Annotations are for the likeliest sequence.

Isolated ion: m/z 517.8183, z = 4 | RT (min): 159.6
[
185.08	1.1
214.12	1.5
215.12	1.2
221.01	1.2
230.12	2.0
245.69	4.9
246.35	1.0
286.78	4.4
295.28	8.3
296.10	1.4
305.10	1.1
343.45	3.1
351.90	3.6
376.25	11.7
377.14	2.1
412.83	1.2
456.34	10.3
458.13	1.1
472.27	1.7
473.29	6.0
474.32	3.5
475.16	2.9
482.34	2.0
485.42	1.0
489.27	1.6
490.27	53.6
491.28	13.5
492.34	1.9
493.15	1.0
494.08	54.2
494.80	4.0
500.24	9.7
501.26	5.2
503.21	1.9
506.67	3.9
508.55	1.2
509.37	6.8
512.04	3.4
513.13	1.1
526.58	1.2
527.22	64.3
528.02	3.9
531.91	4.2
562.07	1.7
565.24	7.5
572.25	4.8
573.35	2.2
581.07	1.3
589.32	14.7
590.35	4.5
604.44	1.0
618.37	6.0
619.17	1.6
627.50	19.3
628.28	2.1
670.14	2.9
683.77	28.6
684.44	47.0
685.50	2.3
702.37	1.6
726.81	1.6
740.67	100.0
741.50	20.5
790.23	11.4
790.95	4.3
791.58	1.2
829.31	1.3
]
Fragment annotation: y1 +K[+229.1629] 376.25, y2 +N 490.27, y2^2 245.69, y3 +V 589.32, y3^2 295.28, b2 +DN 230.12, b11^2 627.50, b12^2 +I 683.77, b12^3 456.34, b13^2 +L 740.67, b13^3 494.08, b14^2 +V 790.23, b14^3 527.22, y2-NH3 473.29, y1 M+1 377.14, y2 M+1 491.28, y3 M+1 590.35
Top candidate: DNHLVHLPLTLILVNK[+229.1629]
Reliability: almost certain
Close rivals: n/a
Modified residues: a TMT 6/10/11-plex tag on K16 | Formula: C93[13C]4H163N24[15N]O24 | Monoisotopic mass: 2067.2407 Da | Precursor mass error: +1.6 ppm | Cleavages seen: 6 of 15 | Protein: Rho GTPase-activating protein 35 (ARHGAP35, Q9NRY4) | Position in protein: 690-705

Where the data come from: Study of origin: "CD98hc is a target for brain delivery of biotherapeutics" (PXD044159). Species of origin: Homo sapiens. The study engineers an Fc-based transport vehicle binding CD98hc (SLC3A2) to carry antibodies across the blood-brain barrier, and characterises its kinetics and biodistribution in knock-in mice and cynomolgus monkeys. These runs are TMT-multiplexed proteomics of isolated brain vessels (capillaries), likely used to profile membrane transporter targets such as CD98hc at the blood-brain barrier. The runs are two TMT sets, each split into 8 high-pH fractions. The peptides result from digestion with trypsin. The mass spectrometer used was Orbitrap Fusion, with CID as the fragmentation method. Fragment masses are of low resolution, good to about 0.5 m/z.